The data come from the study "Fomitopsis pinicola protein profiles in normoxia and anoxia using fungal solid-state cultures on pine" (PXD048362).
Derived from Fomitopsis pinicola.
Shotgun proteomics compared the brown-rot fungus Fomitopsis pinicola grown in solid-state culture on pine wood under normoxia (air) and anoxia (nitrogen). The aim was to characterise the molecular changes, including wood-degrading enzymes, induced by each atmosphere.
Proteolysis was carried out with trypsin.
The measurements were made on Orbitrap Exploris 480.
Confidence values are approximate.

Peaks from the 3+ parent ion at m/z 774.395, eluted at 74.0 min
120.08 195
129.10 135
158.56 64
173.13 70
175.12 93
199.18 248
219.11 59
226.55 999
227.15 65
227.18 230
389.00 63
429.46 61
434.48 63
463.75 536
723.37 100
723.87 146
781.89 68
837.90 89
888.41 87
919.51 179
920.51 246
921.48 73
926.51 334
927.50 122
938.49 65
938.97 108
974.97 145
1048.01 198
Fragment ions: {"175.12": "y1+ +R", "926.51": "y8+", "463.75": "y8++", "723.37": "y13++", "837.90": "y15++ +ND", "888.41": "y16++ +T", "938.97": "y17++ +T", "1048.01": "y19++ +FA", "227.18": "b2+ +IL", "199.18": "a2+", "219.11": "internal-FA", "120.08": "Imm-F"}
Possible identities: {"ILFATTNDYGALDPALC(+57.02)RPGR": "75%", "LLFATTNDYGALDPALC(+57.02)RPGR": "15%"}
The I/L forms fit the peaks equally well.
Precursor neutral mass: 2320.163 Da